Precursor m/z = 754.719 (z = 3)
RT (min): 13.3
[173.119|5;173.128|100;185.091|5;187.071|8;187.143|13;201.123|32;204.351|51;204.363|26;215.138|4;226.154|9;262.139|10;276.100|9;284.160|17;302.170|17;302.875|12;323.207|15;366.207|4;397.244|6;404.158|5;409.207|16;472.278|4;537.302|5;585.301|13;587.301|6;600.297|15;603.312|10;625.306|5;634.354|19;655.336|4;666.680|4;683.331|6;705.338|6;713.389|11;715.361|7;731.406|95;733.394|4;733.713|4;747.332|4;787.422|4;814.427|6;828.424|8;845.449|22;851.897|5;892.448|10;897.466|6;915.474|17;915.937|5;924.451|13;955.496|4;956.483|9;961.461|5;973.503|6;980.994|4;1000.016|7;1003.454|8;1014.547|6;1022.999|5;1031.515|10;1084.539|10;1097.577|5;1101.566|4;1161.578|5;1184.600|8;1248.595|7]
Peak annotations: 173.13 = a2, 731.41 = y6, 201.12 = b2, 845.45 = y7, 634.35 = y5, 302.17 = b3, 915.47 = b8, 284.16 = b3-18, 409.21 = y3, 323.21 = int. PPK, 585.30 = int. PPKFD, 924.45 = y15(2+), 187.14 = int. TI-28, 262.14 = y2, 1084.54 = y9-17, 1031.52 = y17(2+), 892.45 = y15-64(2+), 276.10 = int. M[Oxidation]Q, 956.48 = y8-17, 226.15 = int. PK, 828.42 = y7-17, 1184.60 = y10-64, 1248.60 = y10, 397.24 = b4-18, 973.50 = y8, 897.47 = b8-18, 1014.55 = b9, 537.30 = y4, 1023.00 = y17-17(2+), 1161.58 = b10, 851.90 = y14-17(2+), 404.16 = int. M[Oxidation]QQ, 915.94 = y15-17(2+), 1097.58 = b10-64, 472.28 = int. TIKE, 215.14 = int. TI, 1101.57 = y9, 787.42 = b7, 955.50 = y8-18, 980.99 = y16(2+), 366.21 = y6(2+)
Proposed sequence: TVTIKEDQVM[Oxidation]QQNPPKFDK (confident, 99%)
Mods: oxidation on M10
Molecular formula: C98H160N26O33S
Bond coverage: 14 of 18

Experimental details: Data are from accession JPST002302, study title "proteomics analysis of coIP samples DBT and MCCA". The biological source of the sample is Mus musculus. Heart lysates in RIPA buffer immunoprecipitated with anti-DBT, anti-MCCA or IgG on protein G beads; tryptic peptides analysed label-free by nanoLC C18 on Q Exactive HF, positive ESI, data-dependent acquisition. Sample details: treatment: anti-MCCA antibody pull-down. The proteins had been digested by trypsin. Acquired with HCD fragmentation.